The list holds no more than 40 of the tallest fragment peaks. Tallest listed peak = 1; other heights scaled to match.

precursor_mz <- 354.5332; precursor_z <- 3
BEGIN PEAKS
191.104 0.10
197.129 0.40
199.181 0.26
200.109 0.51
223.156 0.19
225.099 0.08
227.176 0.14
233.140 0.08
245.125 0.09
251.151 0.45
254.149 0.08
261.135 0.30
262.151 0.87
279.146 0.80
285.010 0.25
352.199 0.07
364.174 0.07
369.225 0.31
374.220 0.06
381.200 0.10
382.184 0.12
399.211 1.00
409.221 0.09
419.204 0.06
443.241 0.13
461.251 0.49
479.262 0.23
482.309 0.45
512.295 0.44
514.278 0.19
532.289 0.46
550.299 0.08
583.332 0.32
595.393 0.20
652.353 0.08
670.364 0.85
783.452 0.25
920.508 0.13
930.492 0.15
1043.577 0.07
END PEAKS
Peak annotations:
| m/z | ion |
|---|---|
| 262.15 | y2 +SR |
| 399.21 | y3 +H |
| 200.11 | y3 2+ |
| 512.30 | y4 +L |
| 583.33 | y5 +A |
| 670.36 | y6 +S |
| 783.45 | y7 +I |
| 920.51 | y8 +H |
| 279.15 | b2 +[Formyl]-LH |
| 479.26 | b4 +IS |
| 550.30 | b5 +A |
| 245.13 | y2-NH3 |
| 381.20 | y3-H2O |
| 382.18 | y3-NH3 |
| 191.10 | y3-H2O 2+ |
| 652.35 | y6-H2O |
| 261.14 | b2-H2O |
| 374.22 | b3-H2O |
| 461.25 | b4-H2O |
| 532.29 | b5-H2O |
| 251.15 | a2 |
| 225.10 | int(HS) |
| 409.22 | int(HISA) |
Leading candidate: [Formyl]-LHISALHSR 90%
Modified residues: formylation on the N-terminus; Molecular formula: C46H76N16O13; Calculated mass: 1060.5778 Da; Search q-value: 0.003; From protein: Acetyl-CoA carboxylase (ACC1, Q00955); Protein positions: 845-853; Taxon: Saccharomyces cerevisiae; Measured neutral mass: 1060.578 Da; Residues the ladder does not order: S8-R9

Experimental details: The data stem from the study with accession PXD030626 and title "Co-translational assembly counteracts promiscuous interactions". The sample under study is from Saccharomyces cerevisiae. Digest: trypsin. Which instrument? Orbitrap Fusion Lumos. Fragment m/z values are singly charged equivalents where a charge could be assigned, and as recorded otherwise.